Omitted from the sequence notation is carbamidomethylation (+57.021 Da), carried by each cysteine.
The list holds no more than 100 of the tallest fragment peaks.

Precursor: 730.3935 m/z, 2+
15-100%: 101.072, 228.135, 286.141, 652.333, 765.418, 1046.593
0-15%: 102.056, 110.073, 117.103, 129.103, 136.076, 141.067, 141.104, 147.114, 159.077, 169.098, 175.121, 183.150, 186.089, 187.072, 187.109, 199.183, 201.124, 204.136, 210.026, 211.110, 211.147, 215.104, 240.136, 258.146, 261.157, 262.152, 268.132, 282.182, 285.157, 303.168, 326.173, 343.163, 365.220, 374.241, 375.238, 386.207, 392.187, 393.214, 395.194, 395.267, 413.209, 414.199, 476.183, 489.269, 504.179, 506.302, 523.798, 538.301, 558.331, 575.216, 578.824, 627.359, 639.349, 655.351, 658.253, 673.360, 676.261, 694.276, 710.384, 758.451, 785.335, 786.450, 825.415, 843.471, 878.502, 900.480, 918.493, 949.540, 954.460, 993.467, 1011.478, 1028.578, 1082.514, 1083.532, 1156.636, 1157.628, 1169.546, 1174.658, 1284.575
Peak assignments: 1046.593 is y10 | 286.141 is b3 | 228.135 is VQ internal | 652.333 is y6 | 101.072 is imm. Q | 765.418 is y7 | 187.072 is b2 | 578.824 is y11-H2O^2 | 673.360 is PALLYD internal | 374.241 is y4 | 878.502 is y8 | 489.269 is y5 | 1157.628 is y11-NH3 | 136.076 is imm. Y | 949.540 is y9 | 282.182 is PAL internal | 258.146 is a3 | 261.157 is y3 | 523.798 is y10^2 | 414.199 is b4 | 169.098 is PA internal | 159.077 is a2 | 215.104 is DV internal | 395.267 is PALL internal | 129.103 is y1-H2O | 187.109 is y2-NH3 | 343.163 is DVQ internal | 1028.578 is y10-H2O | 558.331 is PALLY internal | 204.136 is y2 | 386.207 is a4 | 141.104 is PA-CO internal | 1174.658 is y11 | 268.132 is b3-H2O | 147.114 is y1 | 1156.636 is y11-H2O
Possible sequences:
1. ADVQPALLYDLGGK: 85%
2. ADVQPAILYDLGGK: 15%
PTMs: none
Calculated monoisotopic mass: 1458.7718 Da
Share of listed intensity explained: 69%
Cleavages seen: 12 of 13
Stretches of unproven order: A1-D2

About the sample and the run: Digestion enzyme: trypsin. Instrument | Q Exactive.